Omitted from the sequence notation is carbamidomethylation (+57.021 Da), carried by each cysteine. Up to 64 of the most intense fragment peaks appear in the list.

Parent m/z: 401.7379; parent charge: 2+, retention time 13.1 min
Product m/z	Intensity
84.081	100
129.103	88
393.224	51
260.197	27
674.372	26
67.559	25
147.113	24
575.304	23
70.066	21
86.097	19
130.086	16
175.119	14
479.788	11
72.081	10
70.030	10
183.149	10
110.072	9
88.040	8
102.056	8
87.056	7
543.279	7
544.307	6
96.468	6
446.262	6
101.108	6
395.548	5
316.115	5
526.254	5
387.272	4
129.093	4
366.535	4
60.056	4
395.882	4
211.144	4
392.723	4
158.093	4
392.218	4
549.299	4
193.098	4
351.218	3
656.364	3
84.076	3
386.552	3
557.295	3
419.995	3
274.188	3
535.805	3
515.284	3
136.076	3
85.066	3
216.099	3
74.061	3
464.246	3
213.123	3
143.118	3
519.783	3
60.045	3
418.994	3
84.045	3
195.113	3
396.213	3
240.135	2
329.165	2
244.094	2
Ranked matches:
1) KVEGELK (98%)
Modifications: none
Calculated mass: 801.4596 Da
Cleavages seen: 5 of 6
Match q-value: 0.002
Fragment matches:
mz,ion
72.081,immonium V
84.045,immonium E-H2O
84.081,immonium K-NH3
86.097,immonium L/I
101.108,a_1
102.056,immonium E
129.103,y_1-H2O
130.086,y_1-NH3
147.113,y_1
211.144,b_2-NH3
260.197,y_2
316.115,internal EGE
393.224,precursor-NH3²⁺
446.262,y_4
515.284,a_5
526.254,b_5-NH3
543.279,b_5
557.295,y_5-H2O
575.304,y_5
656.364,b_6
674.372,y_6

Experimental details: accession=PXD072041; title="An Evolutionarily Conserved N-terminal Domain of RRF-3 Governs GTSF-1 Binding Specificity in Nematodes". Organisms in this study: Caenorhabditis briggsae and Pristionchus pacificus. The sample: material: whole animals (gravid adults); genotype: wild type; treatment: IgG control (rabbit IgG); time: adult; extract: immunoprecipitation. The peptides come from proteins digested with trypsin. Acquired on Q Exactive Plus with HCD.